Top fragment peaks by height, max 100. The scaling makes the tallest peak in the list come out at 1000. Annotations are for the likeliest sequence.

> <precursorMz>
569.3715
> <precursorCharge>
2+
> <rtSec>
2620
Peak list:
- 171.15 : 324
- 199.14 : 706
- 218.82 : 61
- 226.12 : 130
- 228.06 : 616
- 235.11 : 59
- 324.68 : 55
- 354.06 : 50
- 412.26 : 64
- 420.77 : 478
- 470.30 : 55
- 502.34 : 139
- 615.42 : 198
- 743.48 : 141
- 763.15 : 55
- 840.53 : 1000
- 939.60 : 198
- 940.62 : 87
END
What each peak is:
ion	m/z
y4	502.34
y5 +I	615.42
y6 +Q	743.48
y7 +P	840.53
y7^2	420.77
y8 +V	939.60
y8^2	470.30
b2 +VV	199.14
y7-NH3^2	412.26
a2	171.15
int PQ	226.12
Proposed sequence: VVVPQIIITR - 0.99
Mods: none
Chemical formula: C53H96N14O13
Monoisotopic mass: 1136.7281 Da
Mass error: +0.3 ppm
Intensity explained: 78%
Bonds covered: 5 of 9
Precursor neutral mass: 1136.728 Da
Order not shown by the fragments: I7-R10

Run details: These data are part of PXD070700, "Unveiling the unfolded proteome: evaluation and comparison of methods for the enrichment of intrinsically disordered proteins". Organism of origin: Homo sapiens. The sample: strain: MDA-MB-231; material: cells; health: breast adenocarcinoma; medium: DMEM with 10% fetal bovine serum; extract: perchloric acid extraction (5%). Digestion was done with trypsin. Instrument = Orbitrap Exploris 240; fragmentation = HCD.